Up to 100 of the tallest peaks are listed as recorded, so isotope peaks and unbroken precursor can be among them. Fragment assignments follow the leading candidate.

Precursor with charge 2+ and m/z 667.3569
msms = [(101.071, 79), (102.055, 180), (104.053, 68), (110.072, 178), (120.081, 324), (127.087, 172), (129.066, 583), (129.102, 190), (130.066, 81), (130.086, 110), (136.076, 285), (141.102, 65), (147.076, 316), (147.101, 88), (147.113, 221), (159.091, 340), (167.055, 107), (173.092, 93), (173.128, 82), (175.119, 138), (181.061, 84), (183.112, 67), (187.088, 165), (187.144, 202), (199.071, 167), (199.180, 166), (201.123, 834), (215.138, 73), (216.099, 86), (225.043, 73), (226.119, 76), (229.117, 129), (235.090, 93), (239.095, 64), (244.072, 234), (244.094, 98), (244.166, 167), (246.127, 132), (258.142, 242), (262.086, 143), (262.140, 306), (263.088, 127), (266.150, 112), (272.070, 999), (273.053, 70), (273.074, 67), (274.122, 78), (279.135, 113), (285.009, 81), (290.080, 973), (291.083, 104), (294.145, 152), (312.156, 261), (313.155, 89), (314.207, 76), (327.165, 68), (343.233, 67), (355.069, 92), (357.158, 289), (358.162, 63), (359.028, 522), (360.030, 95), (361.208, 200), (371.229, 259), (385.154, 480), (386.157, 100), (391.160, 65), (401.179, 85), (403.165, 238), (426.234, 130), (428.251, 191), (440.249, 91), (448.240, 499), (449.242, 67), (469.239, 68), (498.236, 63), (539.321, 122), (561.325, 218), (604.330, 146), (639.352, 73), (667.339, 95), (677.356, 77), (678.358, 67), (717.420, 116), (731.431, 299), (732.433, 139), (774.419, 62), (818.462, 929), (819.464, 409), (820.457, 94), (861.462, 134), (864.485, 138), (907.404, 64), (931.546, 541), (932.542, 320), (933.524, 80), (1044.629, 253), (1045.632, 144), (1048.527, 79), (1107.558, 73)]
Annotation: y(1) = 147.113, y(2) = 262.140, y(3) = 361.208, y(4) = 448.240, y(5) = 561.325, y(7) = 731.431, y(8) = 818.462, y(9) = 931.546, y(10) = 1044.629, b(2) = 290.080, b(3) = 403.165, y(1)-H2O = 129.102, y(1)-NH3 = 130.086, b(2)-H2O = 272.070, b(3)-H2O = 385.154, b(4)-H2O = 498.236, a(1) = 102.055, a(2) = 262.086, int ISG = 258.142, int IIS = 314.207, int IISG = 371.229, b(2)-H2O+i = 273.074, b(2)+i = 291.083, b(3)-H2O+i = 386.157, y(4)+i = 449.242, y(7)+i = 732.433, y(8)+i = 819.464, y(9)+i = 932.542, y(10)+i = 1045.632
Peptide call: EC[Carbamidomethyl]IISGLLSVDK
Certainty: 99%
Molecular formula: C57H100N14O20S
Calculated monoisotopic mass: 1332.6959 Da
Error: +2.5 ppm
Matched intensity: 46%
Bond coverage: 9 of 11
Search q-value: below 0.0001
From protein: Guanosine nucleotide diphosphate dissociation inhibitor (CHLRE_09g388467v5, A8J146)
Location: 16-27
Taxon: Chlamydomonas reinhardtii
Order not fixed by the main ion series: E1-C2, G6-L7

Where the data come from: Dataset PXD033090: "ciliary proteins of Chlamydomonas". Biological source: Chlamydomonas reinhardtii. Sample details: strain: 21gr (CC-1690, mt+); genotype: wild type; material: cilia. Digested with trypsin. MS/MS on Q Exactive HF, fragmentation by HCD.